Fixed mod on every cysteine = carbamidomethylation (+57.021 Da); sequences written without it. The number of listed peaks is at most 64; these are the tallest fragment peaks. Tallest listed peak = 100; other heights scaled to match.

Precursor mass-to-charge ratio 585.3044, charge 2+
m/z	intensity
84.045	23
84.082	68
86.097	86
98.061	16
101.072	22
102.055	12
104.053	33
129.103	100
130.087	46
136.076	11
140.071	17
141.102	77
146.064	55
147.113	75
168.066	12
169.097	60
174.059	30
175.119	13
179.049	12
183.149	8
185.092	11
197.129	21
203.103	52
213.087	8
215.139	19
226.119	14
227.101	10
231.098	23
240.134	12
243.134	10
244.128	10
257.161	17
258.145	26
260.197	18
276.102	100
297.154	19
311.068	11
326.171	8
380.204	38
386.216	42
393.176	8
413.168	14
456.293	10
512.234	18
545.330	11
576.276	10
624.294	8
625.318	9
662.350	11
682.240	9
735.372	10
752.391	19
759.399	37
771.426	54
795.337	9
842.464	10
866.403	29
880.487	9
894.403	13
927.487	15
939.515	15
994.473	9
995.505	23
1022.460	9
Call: TEPAPEGEVLK
Probability: 99%
Lower-ranked matches: none found
Mods: none; Theoretical neutral mass: 1168.5976 Da; Precursor error: -2.8 ppm; Matched intensity: 43%; Bond coverage: 6 of 10; Taxon: Felis catus; Precursor neutral mass: 1168.594 Da; Residues whose order the peaks leave open: T1-E2, P5-E6, G7-V9
Peaks accounted for: 84.045 -> imm(E-H2O); 84.082 -> imm(K-NH3); 86.097 -> imm(L/I); 102.055 -> imm(E); 129.103 -> y1-H2O; 130.087 -> y1-NH3; 147.113 -> y1; 203.103 -> a2; 213.087 -> b2-H2O; 231.098 -> b2; 260.197 -> y2; 386.216 -> y7(2+); 413.168 -> PEGE internal; 512.234 -> PEGEV internal; 545.330 -> y5; 625.318 -> PEGEVL internal; 771.426 -> y7; 842.464 -> y8; 939.515 -> y9

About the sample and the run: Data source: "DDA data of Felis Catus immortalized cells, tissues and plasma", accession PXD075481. Species of origin: Felis catus. Tissue homogenized in 8 M urea, reduced (TCEP), alkylated (iodoacetamide), trypsin digested, C18 cleaned; nanoLC DDA on Q Exactive HF, mostly 4 h gradients, three replicate runs per tissue. The sample: material: brain tissue; health: healthy. For digestion, trypsin was used. Mass spectrometer: Q Exactive HF. Fragmentation method: HCD.